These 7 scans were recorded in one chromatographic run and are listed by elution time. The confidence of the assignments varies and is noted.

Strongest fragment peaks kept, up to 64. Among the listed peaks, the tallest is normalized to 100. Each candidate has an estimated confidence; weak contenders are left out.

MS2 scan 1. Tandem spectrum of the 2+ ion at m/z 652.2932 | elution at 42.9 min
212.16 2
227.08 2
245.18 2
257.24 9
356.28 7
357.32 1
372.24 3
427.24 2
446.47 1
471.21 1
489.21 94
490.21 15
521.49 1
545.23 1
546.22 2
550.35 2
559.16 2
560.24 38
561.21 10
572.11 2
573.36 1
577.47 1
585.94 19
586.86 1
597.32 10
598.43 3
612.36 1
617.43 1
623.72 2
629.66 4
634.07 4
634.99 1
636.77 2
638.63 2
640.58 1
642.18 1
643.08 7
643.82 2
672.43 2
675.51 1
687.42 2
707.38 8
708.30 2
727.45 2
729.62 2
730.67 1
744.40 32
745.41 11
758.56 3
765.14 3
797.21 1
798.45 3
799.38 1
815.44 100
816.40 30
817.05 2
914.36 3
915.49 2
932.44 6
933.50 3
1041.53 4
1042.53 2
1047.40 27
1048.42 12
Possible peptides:
#1 [Carbamidomethyl]-AKDPQFAPEED, 70%
Matched peaks: b2 257.24; b3 372.24; y4 489.21; y4 iso1 490.21; y5 560.24; y5 iso1 561.21; b10++ 585.94; b5 597.32; b5 iso1 598.43; y6 707.38; y6 iso1 708.30; b6 744.40; b6 iso1 745.41; b7-NH3 798.45; b7-NH3 iso1 799.38; b7 815.44; b7 iso1 816.40; y8-H2O 914.36; y8 932.44; y8 iso1 933.50; b9 1041.53; b9 iso1 1042.53; y9 1047.40; y9 iso1 1048.42

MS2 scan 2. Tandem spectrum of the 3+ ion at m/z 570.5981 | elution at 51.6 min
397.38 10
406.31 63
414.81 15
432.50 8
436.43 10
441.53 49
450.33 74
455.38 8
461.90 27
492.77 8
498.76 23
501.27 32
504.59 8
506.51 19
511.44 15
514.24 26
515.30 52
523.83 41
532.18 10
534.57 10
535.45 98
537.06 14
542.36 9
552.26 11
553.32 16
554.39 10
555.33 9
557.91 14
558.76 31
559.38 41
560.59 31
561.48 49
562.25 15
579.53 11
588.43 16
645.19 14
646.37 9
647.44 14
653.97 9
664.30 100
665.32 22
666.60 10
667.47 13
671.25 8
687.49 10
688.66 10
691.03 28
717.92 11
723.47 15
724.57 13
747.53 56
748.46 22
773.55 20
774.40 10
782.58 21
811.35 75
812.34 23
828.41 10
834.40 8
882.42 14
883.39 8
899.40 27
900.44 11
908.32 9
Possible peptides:
#1 KLNGEN[Deamidated]GNAFEMQEK, 65%
#2 KLN[Deamidated]GENGNAFEMQEK, 25%
#3 KLNGENGN[Deamidated]AFEMQEK, 5%
Matched peaks (best match): b8++ 414.81; y7-H2O++ 432.50; y7++ or b9-H2O++ 441.53; b9++ 450.33; y8++ 498.76; b10++ 523.83; y4 535.45; b5 542.36; b11++ 588.43; b12++ 653.97; y5 664.30; y5 iso1 665.32; b13++ 717.92; b14++ or y14-H2O++ 782.58; y6 811.35; y6 iso1 812.34; b8 828.41; y7 882.42; y7 iso1 883.39; b9 899.40; b9 iso1 900.44

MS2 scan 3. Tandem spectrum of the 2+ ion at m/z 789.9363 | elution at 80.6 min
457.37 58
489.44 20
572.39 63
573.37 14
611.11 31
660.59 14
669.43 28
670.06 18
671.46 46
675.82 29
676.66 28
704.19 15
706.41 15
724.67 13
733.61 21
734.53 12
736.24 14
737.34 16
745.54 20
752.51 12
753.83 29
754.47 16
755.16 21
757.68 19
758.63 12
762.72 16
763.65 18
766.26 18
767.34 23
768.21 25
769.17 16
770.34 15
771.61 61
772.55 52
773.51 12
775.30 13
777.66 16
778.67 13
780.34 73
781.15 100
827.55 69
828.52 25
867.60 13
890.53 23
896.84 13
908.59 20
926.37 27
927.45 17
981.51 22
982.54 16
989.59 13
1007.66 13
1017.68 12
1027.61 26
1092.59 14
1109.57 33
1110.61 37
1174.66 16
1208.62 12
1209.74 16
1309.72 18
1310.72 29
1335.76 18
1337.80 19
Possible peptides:
#1 IQYFTVGVVN[Deamidated]GRPK, 95%
Formula: C73H115N19O20
Mass error: +0.9 ppm
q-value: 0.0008
Residues the ladder does not order: T5-V6, G7-V8, G11-R12, P13-K14
Matched peaks: y4 457.37; y5 572.39; y5 iso1 573.37; y12++ 669.43; y6 671.46; y13++ 733.61; b6 752.51; precursor-H2O++ 781.15; y8 827.55; y8 iso1 828.52; b8-H2O 890.53; b8 908.59; b9-H2O 989.59; b9 1007.66; y10 1027.61; y11 1174.66; b12 1335.76; y12 1337.80

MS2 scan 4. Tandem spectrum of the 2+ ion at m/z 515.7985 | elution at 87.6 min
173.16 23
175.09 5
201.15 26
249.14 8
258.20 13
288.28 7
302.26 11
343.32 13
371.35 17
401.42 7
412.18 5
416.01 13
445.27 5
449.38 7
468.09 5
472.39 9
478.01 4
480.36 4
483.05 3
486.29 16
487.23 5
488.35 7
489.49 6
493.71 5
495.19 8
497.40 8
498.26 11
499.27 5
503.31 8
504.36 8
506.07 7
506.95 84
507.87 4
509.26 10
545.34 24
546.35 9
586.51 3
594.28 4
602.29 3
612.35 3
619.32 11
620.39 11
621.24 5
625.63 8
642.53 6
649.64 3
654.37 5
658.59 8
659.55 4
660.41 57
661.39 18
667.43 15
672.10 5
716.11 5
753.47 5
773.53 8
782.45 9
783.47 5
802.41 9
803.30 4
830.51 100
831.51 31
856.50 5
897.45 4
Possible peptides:
#1 SLGLN[Deamidated]GSLIR, 99%
Formula: C44H79N13O15
Mass error: +0.6 ppm
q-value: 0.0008
Taxon: Magallana gigas
Residues the ladder does not order: none
Matched peaks: a2 173.16; y1 175.09; b2 201.15; b3 258.20; y2 288.28; a4 343.32; b4 371.35; y3 401.42; y8++ 416.01; y9++ 472.39; b5 486.29; b5 iso1 487.23; y4 488.35; precursor-H2O++ 506.95; y5 545.34; y5 iso1 546.35; b7-H2O 612.35; y6 660.41; y6 iso1 661.39; y7 773.53; y8 830.51; y8 iso1 831.51; b9 856.50

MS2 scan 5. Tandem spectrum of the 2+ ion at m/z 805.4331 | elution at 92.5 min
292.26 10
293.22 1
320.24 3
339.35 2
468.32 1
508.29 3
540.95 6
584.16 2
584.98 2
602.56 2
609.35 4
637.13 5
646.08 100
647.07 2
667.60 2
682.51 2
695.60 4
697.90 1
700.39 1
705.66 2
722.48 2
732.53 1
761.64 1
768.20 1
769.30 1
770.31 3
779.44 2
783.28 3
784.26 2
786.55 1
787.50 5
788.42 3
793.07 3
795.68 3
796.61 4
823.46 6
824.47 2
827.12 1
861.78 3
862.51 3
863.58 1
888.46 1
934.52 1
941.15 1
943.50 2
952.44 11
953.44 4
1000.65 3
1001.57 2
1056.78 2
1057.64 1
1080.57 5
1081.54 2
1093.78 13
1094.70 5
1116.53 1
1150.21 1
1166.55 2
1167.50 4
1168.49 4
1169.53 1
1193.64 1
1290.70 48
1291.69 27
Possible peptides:
#1 [Carbamidomethyl]-YVPLKETITGFER, 85%
Formula: C74H116N18O22
Mass error: +0.3 ppm
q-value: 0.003
Residues the ladder does not order: P3-L4, G10-R13
Matched peaks: a2 292.26; b2 320.24; y4 508.29; y9++ 540.95; y5 609.35; y11++ 646.08; y12++ 695.60; y6 722.48; b6 787.50; b6 iso1 788.42; precursor-H2O++ 796.61; y7 823.46; y7 iso1 824.47; y8 952.44; y8 iso1 953.44; b8 1001.57; y9 1080.57; y9 iso1 1081.54; y11 1290.70; y11 iso1 1291.69

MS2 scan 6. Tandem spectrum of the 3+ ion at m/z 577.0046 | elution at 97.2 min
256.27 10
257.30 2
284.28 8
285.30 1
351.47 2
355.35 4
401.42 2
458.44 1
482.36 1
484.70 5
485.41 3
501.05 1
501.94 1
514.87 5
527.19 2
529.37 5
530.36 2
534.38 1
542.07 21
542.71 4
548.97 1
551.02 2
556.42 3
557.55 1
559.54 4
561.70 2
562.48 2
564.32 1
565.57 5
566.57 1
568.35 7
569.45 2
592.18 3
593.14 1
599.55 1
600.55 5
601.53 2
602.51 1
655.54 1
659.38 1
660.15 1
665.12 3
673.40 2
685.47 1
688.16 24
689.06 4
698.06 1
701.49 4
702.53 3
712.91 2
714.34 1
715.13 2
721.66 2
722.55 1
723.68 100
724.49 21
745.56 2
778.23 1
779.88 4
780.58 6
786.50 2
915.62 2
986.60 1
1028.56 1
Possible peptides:
#1 [Carbamidomethyl]-ILAGDKPYITAQILR, 80%
Matched peaks: a2 256.27; b2 284.28; b3 355.35; y3 401.42; b9++ 514.87; y4 529.37; y4 iso1 530.36; b10-H2O++ 556.42; b10++ 565.57; y5 600.55; y5 iso1 601.53; b12++ 665.12; y12++ 688.16; y6 701.49; y13++ 723.68

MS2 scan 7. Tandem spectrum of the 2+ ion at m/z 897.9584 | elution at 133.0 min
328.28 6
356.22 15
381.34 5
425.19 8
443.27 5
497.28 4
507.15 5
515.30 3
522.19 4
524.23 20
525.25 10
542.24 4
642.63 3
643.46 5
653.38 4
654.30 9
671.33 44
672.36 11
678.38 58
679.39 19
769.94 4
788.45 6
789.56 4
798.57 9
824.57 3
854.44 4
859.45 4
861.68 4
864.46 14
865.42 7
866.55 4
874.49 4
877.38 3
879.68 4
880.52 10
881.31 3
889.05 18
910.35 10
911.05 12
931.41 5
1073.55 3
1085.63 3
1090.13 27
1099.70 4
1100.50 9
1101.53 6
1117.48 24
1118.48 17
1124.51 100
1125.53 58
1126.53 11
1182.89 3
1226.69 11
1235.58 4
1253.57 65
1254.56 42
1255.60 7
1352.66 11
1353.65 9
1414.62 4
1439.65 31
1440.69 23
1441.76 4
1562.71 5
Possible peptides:
#1 [Carbamidomethyl]-AAGVSVEPYWPSLFSK, 65%
Matched peaks: a4 328.28; b4 356.22; y3 381.34; b5-H2O 425.19; b5 443.27; b6-H2O 524.23; b6 542.24; a7 643.46; b7-H2O 653.38; b7-NH3 654.30; b7 671.33; b7 iso1 672.36; y6 678.38; y6 iso1 679.39; y13++ 769.94; y14++ 798.57; y7 864.46; y7 iso1 865.42; precursor-H2O++ 889.05; b9 931.41; b10-NH3 1100.50; b10-NH3 iso1 1101.53; b10 1117.48; b10 iso1 1118.48; y9 1124.51; y9 iso1 1125.53; y10-H2O 1235.58; y10 1253.57; y10 iso1 1254.56; y11 1352.66; y11 iso1 1353.65; b13 1414.62; y12 1439.65; y12 iso1 1440.69

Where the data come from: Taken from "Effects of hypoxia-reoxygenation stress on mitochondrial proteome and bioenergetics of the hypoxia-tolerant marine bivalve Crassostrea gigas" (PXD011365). The sample originates from Magallana gigas. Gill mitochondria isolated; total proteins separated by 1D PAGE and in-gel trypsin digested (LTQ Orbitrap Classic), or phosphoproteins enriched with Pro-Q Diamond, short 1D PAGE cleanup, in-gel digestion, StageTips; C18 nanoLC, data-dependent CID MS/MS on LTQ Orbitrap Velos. Conditions of this sample: material: gill mitochondria; extract: phosphoprotein-enriched mitochondrial proteins. Digestion was done with trypsin. The fragmentation method was CID. MS2 resolution: low (0.5 m/z tolerance).